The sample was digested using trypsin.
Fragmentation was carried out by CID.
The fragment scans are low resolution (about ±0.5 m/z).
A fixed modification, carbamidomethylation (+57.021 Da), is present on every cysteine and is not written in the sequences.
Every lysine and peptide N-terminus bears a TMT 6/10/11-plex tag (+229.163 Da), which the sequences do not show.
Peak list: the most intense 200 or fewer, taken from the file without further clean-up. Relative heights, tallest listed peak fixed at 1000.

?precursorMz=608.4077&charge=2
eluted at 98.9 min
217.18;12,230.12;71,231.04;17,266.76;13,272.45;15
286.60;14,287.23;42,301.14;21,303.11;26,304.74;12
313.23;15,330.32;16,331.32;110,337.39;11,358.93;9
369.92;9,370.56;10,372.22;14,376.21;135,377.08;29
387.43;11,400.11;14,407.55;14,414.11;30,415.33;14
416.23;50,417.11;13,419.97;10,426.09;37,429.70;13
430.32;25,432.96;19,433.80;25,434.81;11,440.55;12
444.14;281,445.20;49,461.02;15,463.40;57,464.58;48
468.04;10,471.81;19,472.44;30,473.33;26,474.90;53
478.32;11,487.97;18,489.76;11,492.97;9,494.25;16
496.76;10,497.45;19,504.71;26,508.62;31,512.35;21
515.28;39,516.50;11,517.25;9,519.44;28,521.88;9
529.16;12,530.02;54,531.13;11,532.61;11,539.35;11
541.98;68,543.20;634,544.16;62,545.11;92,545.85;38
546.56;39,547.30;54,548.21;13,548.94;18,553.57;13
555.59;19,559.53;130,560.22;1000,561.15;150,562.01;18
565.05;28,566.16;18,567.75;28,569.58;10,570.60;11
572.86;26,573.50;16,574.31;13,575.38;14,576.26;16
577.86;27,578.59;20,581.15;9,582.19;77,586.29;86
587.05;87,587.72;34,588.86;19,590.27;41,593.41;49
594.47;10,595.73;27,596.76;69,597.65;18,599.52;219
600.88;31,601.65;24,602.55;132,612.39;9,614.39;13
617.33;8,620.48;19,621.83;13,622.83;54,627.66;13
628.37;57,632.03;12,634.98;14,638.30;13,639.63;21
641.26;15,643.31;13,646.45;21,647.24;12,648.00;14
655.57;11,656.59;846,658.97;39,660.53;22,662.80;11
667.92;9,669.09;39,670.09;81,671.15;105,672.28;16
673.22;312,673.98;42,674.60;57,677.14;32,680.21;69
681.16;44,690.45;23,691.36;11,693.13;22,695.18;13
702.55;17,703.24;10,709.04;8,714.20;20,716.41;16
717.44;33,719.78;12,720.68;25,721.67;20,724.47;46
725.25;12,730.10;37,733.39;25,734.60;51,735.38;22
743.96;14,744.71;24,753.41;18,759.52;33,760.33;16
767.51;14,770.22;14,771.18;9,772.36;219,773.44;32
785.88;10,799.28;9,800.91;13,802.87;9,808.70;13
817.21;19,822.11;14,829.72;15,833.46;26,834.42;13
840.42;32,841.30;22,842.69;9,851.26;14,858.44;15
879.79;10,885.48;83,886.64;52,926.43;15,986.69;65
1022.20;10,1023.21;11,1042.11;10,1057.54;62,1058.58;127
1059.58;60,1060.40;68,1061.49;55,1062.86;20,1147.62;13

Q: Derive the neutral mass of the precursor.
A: Take the m/z, subtract 1.00728, multiply what remains by 2, and you get 1214.801 Da.

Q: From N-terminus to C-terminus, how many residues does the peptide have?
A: 7 amino acid residues.

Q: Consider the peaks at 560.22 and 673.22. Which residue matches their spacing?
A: Observed 113.00, residue mass 113.08, matched to leucine or isoleucine (L/I).

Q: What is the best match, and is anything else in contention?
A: TLVIPSK (very high, 99%)

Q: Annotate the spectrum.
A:
* 376.21 = y1 +K
* 560.22 = y3 +PS
* 673.22 = y4 +I
* 772.36 = y5 +V
* 885.48 = y6 +L
* 444.14 = b2 +TL
* 543.20 = b3 +V
* 840.42 = b6 +IPS
* 426.09 = b2-H2O
* 303.11 = a1
* 416.23 = a2
* 515.28 = a3
* 628.37 = a4
* 599.52 = p-H2O++
* 377.08 = y1 isotope
* 544.16 = b3 isotope
* 561.15 = y3 isotope
* 773.44 = y5 isotope
* 841.30 = b6 isotope
* 886.64 = y6 isotope